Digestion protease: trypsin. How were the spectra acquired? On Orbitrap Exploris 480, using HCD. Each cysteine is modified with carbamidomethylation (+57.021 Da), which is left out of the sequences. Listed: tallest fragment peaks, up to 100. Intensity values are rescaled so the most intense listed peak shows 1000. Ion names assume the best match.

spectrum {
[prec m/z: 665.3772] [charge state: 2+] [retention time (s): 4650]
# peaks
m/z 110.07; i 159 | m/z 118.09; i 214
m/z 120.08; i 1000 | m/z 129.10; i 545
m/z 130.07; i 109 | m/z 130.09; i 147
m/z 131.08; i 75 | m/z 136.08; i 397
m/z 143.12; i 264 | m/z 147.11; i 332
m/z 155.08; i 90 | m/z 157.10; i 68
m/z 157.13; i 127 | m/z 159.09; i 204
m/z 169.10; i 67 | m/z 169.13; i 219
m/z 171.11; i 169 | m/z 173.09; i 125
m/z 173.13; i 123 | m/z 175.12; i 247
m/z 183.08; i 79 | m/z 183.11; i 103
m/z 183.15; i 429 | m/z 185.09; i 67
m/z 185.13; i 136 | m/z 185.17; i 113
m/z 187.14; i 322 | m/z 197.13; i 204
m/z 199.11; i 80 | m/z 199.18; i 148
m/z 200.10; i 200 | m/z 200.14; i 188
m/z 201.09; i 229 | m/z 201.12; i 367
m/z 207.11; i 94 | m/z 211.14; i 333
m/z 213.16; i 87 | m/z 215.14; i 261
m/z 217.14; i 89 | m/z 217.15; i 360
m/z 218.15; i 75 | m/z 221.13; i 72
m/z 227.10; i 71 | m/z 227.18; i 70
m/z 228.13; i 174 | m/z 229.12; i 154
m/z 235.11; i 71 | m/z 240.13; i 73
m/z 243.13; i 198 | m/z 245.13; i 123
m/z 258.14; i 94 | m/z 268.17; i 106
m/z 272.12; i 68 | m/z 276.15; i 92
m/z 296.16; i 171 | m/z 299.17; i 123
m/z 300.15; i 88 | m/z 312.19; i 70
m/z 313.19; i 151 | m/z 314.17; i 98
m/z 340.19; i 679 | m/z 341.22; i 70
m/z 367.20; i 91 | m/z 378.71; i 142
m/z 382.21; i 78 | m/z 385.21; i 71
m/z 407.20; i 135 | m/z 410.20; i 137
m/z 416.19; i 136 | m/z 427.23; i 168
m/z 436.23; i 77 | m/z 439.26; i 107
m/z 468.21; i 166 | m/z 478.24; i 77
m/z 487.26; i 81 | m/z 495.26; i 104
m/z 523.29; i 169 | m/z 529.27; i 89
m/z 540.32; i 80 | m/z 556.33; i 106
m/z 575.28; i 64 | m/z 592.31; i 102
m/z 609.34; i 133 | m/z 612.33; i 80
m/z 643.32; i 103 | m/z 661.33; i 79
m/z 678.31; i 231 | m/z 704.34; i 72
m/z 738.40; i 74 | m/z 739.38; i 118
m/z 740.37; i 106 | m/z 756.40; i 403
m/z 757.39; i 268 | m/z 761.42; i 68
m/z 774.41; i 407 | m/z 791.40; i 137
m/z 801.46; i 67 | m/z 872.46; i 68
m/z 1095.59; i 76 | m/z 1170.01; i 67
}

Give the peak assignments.
118.09 = y1; 217.15 = y2; 556.33 = y5; 200.10 = b2; 313.19 = b3; 427.23 = b4; 540.32 = b5; 774.41 = b7; 183.08 = b2-NH3; 296.16 = b3-NH3; 410.20 = b4-NH3; 523.29 = b5-NH3; 609.34 = b6-H2O; 756.40 = b7-H2O; 757.39 = b7-NH3; 1095.59 = b10-H2O; 299.17 = ALN internal; 340.19 = PIE internal; 341.22 = LNL internal; 439.26 = PIEV internal; 487.26 = FPIE internal; 120.08 = immonium F

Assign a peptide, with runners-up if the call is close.
QALNLSFPIEVV - 99%

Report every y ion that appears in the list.
y1, y2 and y5.

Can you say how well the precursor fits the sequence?
Theoretical m/z 665.3743; mass error +4.4 ppm.

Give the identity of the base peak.
It is immonium F at m/z 120.08: the immonium ion of phenylalanine.

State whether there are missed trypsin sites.
None present.